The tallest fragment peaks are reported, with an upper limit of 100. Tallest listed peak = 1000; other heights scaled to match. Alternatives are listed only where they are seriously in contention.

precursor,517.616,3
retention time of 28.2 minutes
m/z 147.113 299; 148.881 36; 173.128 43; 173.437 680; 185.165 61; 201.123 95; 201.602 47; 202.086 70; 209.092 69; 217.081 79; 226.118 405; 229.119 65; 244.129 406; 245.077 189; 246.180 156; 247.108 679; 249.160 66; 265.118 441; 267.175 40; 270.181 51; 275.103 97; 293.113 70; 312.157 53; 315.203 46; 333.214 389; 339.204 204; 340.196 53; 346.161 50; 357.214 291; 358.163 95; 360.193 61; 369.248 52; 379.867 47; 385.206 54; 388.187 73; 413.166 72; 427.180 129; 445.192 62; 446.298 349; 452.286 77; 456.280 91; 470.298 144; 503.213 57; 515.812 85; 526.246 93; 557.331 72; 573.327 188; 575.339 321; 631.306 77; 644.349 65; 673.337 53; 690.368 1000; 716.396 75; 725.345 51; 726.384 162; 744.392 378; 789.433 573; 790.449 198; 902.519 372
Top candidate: EYIDKLVN(deam)EISVK
Certainty: 0.99
Competing matches: none found
Molecular formula: C70H115N15O24
Monoisotopic mass: 1549.8239 Da
Backbone bonds with an ion: 11 of 12
Protein: Tagatose-6-phosphate kinase (fruK, Q185E1)
Taxon: Clostridioides difficile
Neutral mass: 1549.826 Da
Matched peaks:
y1: 147.113
internal IS-CO: 173.128
internal IS: 201.123
internal N(deam)E-CO: 217.081
internal ID: 229.119
internal DK: 244.129
internal N(deam)E: 245.077
y2: 246.180
a2: 265.118
b2-H2O: 275.103
b2: 293.113
y3-H2O: 315.203
y3: 333.214
internal IDK: 357.214
internal N(deam)EI: 358.163
b3-H2O: 388.187
internal N(deam)EIS: 445.192
y4: 446.298
internal DKLV: 456.280
internal IDKL: 470.298
b4-H2O: 503.213
y9²⁺: 515.812
y5-H2O: 557.331
y10²⁺: 573.327
y5: 575.339
b5-H2O: 631.306
y6-NH3: 673.337
y6: 690.368
b6-H2O: 744.392
y7: 789.433
y8: 902.519

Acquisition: The sample originates from Clostridioides difficile 630. Recorded for this sample: strain: 630; material: cell lysate; extract: RNA-bait pull-down eluate (streptavidin beads). Proteins were cut into peptides with trypsin. Instrument: Orbitrap Fusion; fragmentation: HCD.